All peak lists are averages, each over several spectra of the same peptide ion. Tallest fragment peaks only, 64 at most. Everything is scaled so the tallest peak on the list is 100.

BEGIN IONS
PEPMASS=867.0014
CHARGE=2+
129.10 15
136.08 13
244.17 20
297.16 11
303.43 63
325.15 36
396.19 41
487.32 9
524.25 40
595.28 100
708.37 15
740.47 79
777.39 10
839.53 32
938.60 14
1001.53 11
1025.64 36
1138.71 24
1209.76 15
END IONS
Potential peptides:
  Q[Gln->pyro-Glu]NVAQALSVVPGVVLQK, almost certain
Molecular formula: C78H133N21O23; Intensity explained: 82%
Peak assignments: y_1-H2O at 129.10, a_3 at 297.16, b_3 at 325.15, b_4 at 396.19, y_4 at 487.32, b_5 at 524.25, b_6 at 595.28, b_7 at 708.37, y_7 at 740.47, b_8-H2O at 777.39, y_8 at 839.53, y_9 at 938.60, y_10 at 1025.64, y_11 at 1138.71, y_12 at 1209.76

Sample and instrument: Biological source: Escherichia coli. The peptide ions were fragmented by HCD.